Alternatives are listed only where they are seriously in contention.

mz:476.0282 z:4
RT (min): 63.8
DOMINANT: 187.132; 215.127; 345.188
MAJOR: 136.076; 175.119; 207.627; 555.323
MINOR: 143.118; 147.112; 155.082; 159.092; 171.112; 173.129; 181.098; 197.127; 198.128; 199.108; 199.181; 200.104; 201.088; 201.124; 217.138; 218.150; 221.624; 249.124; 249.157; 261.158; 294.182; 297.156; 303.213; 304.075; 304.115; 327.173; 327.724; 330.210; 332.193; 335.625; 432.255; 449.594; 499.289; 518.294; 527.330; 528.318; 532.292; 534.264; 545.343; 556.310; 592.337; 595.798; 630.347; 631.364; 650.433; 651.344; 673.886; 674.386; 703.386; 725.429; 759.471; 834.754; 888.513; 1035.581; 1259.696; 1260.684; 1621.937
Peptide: RSTPIPTLFETLIQ(+0.98)KR - confident, 99%
Monoisotopic mass: 1900.0782 Da; Matched intensity: 37%; Measured neutral mass: 1900.084 Da; Stretches of unproven order: R1-T3, P6-L8, T11-L12
What each peak is:
m/z 175.119: y(1)
m/z 221.624: b(4)²⁺
m/z 303.213: y(2)
m/z 327.173: b(3)-H2O
m/z 345.188: b(3)
m/z 432.255: y(3)
m/z 449.594: y(11)³⁺
m/z 518.294: y(8)²⁺
m/z 527.330: y(4)-H2O
m/z 528.318: y(4)-NH3
m/z 545.343: y(4)
m/z 555.323: b(5)
m/z 673.886: y(11)²⁺
m/z 674.386: y(11)²⁺ isotope
m/z 759.471: y(6)
m/z 888.513: y(7)
m/z 1035.581: y(8)

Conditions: Sample species: Maribacter sp. MAR_2009_72. Sample conditions: strain: MAR_2009_72 (DSM 29384); material: cells; medium: HaHa_100V with 0.3 g/L casamino acids; treatment: galactose; dose: 2 g/L; time: harvest at OD600 0.25. Protease for the digest: trypsin. How were the spectra acquired? On Q Exactive HF, using HCD.